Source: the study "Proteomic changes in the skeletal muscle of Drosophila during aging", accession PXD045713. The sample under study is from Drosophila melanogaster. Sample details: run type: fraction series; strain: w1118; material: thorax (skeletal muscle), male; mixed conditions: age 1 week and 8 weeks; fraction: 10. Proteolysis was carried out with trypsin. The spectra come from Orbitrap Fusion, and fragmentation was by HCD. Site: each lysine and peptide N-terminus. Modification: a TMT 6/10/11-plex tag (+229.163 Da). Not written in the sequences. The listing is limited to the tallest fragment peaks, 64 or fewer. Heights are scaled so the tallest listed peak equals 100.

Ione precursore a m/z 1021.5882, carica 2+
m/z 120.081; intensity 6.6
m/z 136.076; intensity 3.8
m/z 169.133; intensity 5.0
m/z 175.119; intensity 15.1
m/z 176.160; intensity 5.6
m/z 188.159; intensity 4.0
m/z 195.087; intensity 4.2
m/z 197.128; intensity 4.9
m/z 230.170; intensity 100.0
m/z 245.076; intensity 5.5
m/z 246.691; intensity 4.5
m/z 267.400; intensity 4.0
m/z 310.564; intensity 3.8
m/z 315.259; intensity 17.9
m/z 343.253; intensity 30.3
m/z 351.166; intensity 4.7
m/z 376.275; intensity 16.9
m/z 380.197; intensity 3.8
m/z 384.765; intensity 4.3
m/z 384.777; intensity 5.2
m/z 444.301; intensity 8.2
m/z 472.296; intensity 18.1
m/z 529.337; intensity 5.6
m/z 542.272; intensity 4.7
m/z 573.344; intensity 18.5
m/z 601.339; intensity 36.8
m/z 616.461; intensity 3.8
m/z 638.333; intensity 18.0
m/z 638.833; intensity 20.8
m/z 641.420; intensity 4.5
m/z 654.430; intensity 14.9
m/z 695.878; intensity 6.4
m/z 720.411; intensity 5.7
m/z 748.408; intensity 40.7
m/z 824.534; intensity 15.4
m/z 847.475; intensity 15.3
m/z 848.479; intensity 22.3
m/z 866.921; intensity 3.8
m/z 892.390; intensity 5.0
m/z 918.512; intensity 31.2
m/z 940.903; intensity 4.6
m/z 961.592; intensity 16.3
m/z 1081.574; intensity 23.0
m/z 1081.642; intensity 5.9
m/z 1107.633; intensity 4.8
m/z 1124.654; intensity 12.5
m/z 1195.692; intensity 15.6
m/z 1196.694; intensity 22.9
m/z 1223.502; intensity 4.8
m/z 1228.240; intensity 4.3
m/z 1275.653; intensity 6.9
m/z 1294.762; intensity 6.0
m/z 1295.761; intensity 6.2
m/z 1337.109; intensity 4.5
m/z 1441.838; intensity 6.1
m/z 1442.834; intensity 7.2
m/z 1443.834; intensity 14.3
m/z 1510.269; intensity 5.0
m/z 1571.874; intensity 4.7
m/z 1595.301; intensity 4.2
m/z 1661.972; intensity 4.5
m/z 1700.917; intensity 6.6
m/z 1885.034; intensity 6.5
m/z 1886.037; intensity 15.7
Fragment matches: 230.170 -> intact tag, 748.408 -> b4+, 601.339 -> b3+, 918.512 -> b6+, 343.253 -> b1+, 1081.574 -> b7+, 1196.694 -> y11+ isotope, 638.833 -> b9++ isotope, 573.344 -> a3+, 472.296 -> b2+, 638.333 -> b9++, 315.259 -> a1+, 961.592 -> y9+, 1195.692 -> y11+, 824.534 -> y8+, 847.475 -> b5+, 175.119 -> y1+, 654.430 -> y6+, 1124.654 -> y10+, 444.301 -> a2+, 1442.834 -> y13+ isotope, 1275.653 -> b9+, 120.081 -> immonium F, 1295.761 -> y12+ isotope, 1441.838 -> y13+, 1294.762 -> y12+, 720.411 -> a4+, 169.133 -> internal PV-CO, 197.128 -> internal PV, 1107.633 -> y10-NH3+, 195.087 -> internal HG, 136.076 -> immonium Y
First choice: LEEFVAYHGLPVLGLR
Confidence: secure
Modified residues: only the fixed ones
Chemical formula: C94[13C]4H153N22[15N]O24
Monoisotopic mass: 2041.1563 Da
Intensity explained: 73%
Cleavages seen: 11 of 15
Protein's organism: Drosophila melanogaster
Order not fixed by the main ion series: P11-L15